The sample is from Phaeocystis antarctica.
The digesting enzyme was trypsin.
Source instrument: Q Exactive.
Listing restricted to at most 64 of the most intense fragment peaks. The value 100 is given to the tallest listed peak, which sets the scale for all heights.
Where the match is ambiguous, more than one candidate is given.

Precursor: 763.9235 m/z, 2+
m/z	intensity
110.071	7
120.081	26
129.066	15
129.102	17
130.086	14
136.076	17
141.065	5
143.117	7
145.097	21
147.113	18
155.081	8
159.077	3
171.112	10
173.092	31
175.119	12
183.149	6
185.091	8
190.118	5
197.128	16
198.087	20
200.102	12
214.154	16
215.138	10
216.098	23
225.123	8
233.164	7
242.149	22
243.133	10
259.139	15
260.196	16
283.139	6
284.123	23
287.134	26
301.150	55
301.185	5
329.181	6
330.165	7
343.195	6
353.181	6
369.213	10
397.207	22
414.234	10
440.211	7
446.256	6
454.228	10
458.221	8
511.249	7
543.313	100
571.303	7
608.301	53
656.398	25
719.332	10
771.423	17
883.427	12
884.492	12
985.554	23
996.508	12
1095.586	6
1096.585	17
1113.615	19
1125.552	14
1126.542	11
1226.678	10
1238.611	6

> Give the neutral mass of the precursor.
1525.832 Da, from (m/z − 1.00728) × 2.

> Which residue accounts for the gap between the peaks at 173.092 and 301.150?
The match is glutamine (Q): gap 128.058, residue mass 128.059.

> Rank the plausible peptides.
TAQIQTLDIPGEIK
Confidence: 99%

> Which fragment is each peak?
129.102 y1-H2O; 130.086 y1-NH3; 145.097 a2; 147.113 y1; 155.081 b2-H2O; 173.092 b2; 197.128 TL-H2O internal; 200.102 AQ internal; 214.154 QI-CO internal; 215.138 TL internal; 225.123 EI-H2O internal; 242.149 QI internal; 243.133 EI internal; 260.196 y2; 283.139 b3-H2O; 284.123 b3-NH3; 301.150 b3; 330.165 TLD internal; 343.195 IQT internal; 397.207 b4-NH3; 414.234 b4; 446.256 y4; 458.221 QTLD internal; 543.313 y5; 656.398 y6; 771.423 y7; 985.554 y9; 1096.585 y10-NH3; 1113.615 y10

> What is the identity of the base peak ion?
m/z 543.313 = y5; the last 5 residues (PGEIK), charge 1+.